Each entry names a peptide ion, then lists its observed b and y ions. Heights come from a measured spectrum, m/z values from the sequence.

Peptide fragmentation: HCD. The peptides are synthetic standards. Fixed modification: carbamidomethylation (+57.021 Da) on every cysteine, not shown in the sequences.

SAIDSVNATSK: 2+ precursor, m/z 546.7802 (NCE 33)
821.400;999 "y8"
706.373;470 "y7"
159.076;280 "b2"
934.484;260 "y9"
520.273;250 "y5"
335.193;160 "y3"
619.341;130 "y6"
406.230;110 "y4"
234.145;90 "y2"
272.160;60 "b3"
147.113;30 "y1"
387.187;30 "b4"
1005.521;10 "y10"

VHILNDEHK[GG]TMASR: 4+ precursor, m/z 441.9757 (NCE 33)
333.188;999 "y3"
237.135;839 "b2"
350.219;400 "b3"
565.276;370 "y5"
262.151;350 "y2"
464.229;330 "y4"
175.119;210 "y1"
400.876;170 "b9³⁺"
594.775;170 "y9²⁺"
651.796;160 "y10²⁺"
708.338;150 "y11²⁺"
463.303;80 "b4"
472.740;80 "y7²⁺"
692.373;80 "b6"
807.414;70 "y6"
404.211;50 "y6²⁺"
821.415;40 "b7"
479.741;20 "b8²⁺"
555.942;20 "y13³⁺"
944.473;20 "y7"
232.618;10 "y4²⁺"
283.142;10 "y5²⁺"

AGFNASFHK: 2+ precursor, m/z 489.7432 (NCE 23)
425.714;999 "y7²⁺"
703.352;859 "y6"
454.225;849 "y8²⁺"
589.309;460 "y5"
518.272;450 "y4"
832.374;220 "b8"
147.113;210 "y1"
850.421;200 "y7"
276.134;170 "b3"
284.172;150 "y2"
390.177;150 "b4"
352.180;130 "y6²⁺"
461.214;130 "b5"
431.240;100 "y3"
907.442;80 "y8"
129.066;70 "b2"
695.315;30 "b7"
548.246;20 "b6"

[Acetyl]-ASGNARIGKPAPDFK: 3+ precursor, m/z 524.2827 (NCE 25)
639.333;999 "b13²⁺"
729.397;789 "y14²⁺"
294.181;659 "y2"
674.351;559 "y6"
685.881;350 "y13²⁺"
337.679;310 "y6²⁺"
897.490;210 "b9"
506.261;190 "y4"
657.370;130 "y12²⁺"
769.395;90 "b8"
147.113;80 "y1"
600.348;80 "y11²⁺"
201.087;70 "b2"
712.374;70 "b7"
712.868;70 "b14²⁺"
599.290;50 "b6"
258.108;20 "b3"

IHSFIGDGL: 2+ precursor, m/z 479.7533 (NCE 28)
132.102;999 "y1"
827.405;829 "b8"
598.335;759 "b5"
485.251;659 "b4"
251.150;549 "b2"
655.356;509 "b6"
189.123;500 "y2"
361.172;480 "y4"
338.182;310 "b3"
304.150;290 "y3"
770.383;240 "b7"
474.256;70 "y5"
414.206;20 "b8²⁺"
328.182;10 "b6²⁺"
385.695;10 "b7²⁺"
845.415;10 "y8"

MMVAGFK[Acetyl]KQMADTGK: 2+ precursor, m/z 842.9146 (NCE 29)
263.088;999 "b2"
305.182;589 "y3"
662.340;569 "y12²⁺"
1252.635;529 "y11"
711.874;519 "y13²⁺"
362.157;470 "b3"
1323.673;470 "y12"
626.821;290 "y11²⁺"
878.440;290 "y8"
1048.546;270 "y9"
420.209;240 "y4"
204.134;230 "y2"
750.345;220 "y7"
777.394;220 "y14²⁺"
1195.614;190 "y10"
1380.647;190 "b12"
1422.741;170 "y13"
491.246;160 "y5"
622.286;160 "y6"
147.113;130 "y1"
1063.543;90 "b9"
433.194;80 "b4"
637.284;80 "b6"
807.389;80 "b7"
1194.583;80 "b10"
1265.620;80 "b11"
598.311;60 "y10²⁺"
769.862;20 "b14²⁺"
935.484;20 "b8"

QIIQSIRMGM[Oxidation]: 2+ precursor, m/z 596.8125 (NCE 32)
951.475;999 "y8"
710.332;874 "y6"
838.391;853 "y7"
166.053;759 "y1"
242.150;624 "b2"
510.216;281 "y4"
1027.572;219 "b9"
623.300;187 "y5"
355.234;146 "b3"
1064.559;52 "y9"

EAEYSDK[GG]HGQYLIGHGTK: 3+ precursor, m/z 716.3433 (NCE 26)
827.918;999 "y14²⁺"
909.450;909 "y15²⁺"
973.971;539 "y16²⁺"
726.889;290 "y12²⁺"
784.402;270 "y13²⁺"
612.346;200 "y6"
201.087;170 "b2"
330.130;170 "b3"
499.262;170 "y5"
725.430;170 "y7"
888.494;160 "y8"
1073.574;100 "y10"
605.820;90 "y11²⁺"
305.182;70 "y3"
1009.490;70 "y17²⁺"
442.241;40 "y4"
537.291;40 "y10²⁺"
768.342;40 "b12²⁺"
147.113;30 "y1"
444.751;30 "y8²⁺"
630.268;30 "b10²⁺"
1210.633;30 "y11"
248.160;20 "y2"
493.193;20 "b4"
824.884;20 "b13²⁺"
1016.552;20 "y9"

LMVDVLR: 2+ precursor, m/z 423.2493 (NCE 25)
601.367;999 "y5"
502.298;260 "y4"
732.407;260 "y6"
245.132;220 "b2"
387.271;120 "y3"
175.119;30 "y1"
288.203;20 "y2"
301.187;20 "y5²⁺"
366.707;20 "y6²⁺"